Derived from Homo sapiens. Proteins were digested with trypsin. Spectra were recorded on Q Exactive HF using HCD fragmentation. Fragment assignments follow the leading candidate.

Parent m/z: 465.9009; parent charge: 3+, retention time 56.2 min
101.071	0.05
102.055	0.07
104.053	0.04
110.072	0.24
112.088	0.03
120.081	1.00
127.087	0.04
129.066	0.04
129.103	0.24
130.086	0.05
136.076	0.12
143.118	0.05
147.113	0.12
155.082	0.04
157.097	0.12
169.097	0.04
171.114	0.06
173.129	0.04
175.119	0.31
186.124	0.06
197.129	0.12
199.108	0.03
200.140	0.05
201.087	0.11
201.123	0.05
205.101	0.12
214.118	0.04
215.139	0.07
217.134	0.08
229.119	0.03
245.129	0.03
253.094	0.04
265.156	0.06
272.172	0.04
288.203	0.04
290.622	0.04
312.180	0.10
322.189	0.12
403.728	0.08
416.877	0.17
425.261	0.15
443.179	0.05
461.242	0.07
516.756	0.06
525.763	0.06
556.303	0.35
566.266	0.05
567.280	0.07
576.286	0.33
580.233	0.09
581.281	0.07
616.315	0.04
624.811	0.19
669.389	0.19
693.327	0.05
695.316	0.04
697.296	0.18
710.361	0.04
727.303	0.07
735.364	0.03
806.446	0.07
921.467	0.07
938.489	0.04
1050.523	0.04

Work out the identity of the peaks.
{"imm(E)": 102.055, "imm(M)": 104.053, "imm(H)": 110.072, "imm(R-NH3)": 112.088, "imm(F)": 120.081, "internal-PT-CO": 171.114, "y1": 175.119, "internal-PT": 199.108, "a2": 217.134, "b2": 245.129, "internal-DH": 253.094, "y2": 312.180, "y6 2+": 403.728, "y10 3+": 416.877, "y3": 425.261, "internal-PTED": 443.179, "y7 2+": 461.242, "y8-H2O 2+": 516.756, "y8 2+": 525.763, "y4": 556.303, "y9-H2O 2+": 567.280, "y9 2+": 576.286, "internal-PTEDH": 580.233, "y10 2+": 624.811, "y5": 669.389, "b6": 727.303, "y6": 806.446, "y7": 921.467, "y8": 1050.523}

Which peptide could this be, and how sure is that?
  FPTEDHLMIHR: firm, 99%